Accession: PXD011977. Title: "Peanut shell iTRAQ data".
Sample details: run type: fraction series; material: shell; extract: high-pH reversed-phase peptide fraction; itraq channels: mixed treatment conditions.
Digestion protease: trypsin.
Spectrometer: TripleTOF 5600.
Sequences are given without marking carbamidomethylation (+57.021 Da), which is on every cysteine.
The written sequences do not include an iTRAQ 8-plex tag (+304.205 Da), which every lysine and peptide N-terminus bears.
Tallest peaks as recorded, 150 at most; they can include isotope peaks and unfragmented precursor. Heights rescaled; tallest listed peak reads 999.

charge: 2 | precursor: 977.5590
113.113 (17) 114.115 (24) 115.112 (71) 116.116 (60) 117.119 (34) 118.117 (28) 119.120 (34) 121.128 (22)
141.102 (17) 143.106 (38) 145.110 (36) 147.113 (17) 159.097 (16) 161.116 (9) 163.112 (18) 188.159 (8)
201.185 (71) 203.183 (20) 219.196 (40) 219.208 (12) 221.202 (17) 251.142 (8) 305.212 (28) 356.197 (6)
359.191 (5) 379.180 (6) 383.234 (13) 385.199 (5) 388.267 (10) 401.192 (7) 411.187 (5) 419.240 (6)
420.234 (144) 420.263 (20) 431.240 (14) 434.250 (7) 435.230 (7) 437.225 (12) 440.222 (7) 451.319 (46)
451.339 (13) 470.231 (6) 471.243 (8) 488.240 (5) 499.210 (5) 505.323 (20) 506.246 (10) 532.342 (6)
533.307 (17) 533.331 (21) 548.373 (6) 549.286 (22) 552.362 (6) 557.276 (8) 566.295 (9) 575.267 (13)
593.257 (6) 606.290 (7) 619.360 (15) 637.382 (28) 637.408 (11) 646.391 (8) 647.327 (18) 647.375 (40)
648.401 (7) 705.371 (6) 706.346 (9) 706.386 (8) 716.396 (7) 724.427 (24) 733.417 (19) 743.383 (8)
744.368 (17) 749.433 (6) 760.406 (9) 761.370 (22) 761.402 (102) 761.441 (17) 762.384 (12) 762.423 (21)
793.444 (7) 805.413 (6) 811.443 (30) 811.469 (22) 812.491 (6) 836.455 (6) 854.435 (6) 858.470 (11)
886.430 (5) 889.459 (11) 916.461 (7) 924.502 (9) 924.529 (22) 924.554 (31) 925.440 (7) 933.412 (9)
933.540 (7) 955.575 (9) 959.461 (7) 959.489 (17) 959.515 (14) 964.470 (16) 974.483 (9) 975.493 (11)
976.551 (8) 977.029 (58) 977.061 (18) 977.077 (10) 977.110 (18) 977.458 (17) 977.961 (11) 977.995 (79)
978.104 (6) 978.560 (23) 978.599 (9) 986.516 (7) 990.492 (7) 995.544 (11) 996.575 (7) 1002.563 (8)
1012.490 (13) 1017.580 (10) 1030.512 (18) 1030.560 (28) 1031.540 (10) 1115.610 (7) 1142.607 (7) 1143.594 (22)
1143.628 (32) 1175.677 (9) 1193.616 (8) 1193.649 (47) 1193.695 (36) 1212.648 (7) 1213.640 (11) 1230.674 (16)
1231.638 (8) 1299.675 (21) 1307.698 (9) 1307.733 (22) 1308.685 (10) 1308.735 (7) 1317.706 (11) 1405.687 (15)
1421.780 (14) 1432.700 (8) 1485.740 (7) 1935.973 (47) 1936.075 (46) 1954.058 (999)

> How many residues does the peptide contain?
12 residues.

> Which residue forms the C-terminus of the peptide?
Lysine (K).

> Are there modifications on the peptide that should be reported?
Modifications to report: none.

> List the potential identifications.
DLNNPTALSSWK 0.99

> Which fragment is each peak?
y1 (451.32), y2 (637.41), y3 (724.43), y4 (811.47), y5 (924.55), y8 (1193.70), y9 (1307.73), y10 (1421.78), b1 (420.23), b2 (533.33), b3 (647.38), b4 (761.40), b5 (858.47), b6 (959.52), b7 (1030.56), b8 (1143.63), b9 (1230.67), b10 (1317.71), y4-H2O (793.44), y8-H2O (1175.68), b9-H2O (1212.65), b9-NH3 (1213.64), b10-H2O (1299.68), a2 (505.32), a4 (733.42), a7 (1002.56), int(PTAL) (383.23), tag reporter (113.11), tag reporter (114.12), tag reporter (115.11), tag reporter (116.12), tag reporter (117.12), tag reporter (118.12), tag reporter (119.12), y9 isotope (1308.74)

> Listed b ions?
b1, b2, b3, b4, b5, b6, b7, b8, b9 and b10.

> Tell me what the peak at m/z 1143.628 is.
The peak at m/z 1143.628 belongs to b8, i.e. the first 8 residues (DLNNPTAL), charge 1+.

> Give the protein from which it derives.
Leucine-rich repeat-containing N-terminal plant-type domain-containing protein (Ahy_B03g062141, A0A444ZT34), residues 40 to 51; the same sequence is also encoded elsewhere (other genes: 2).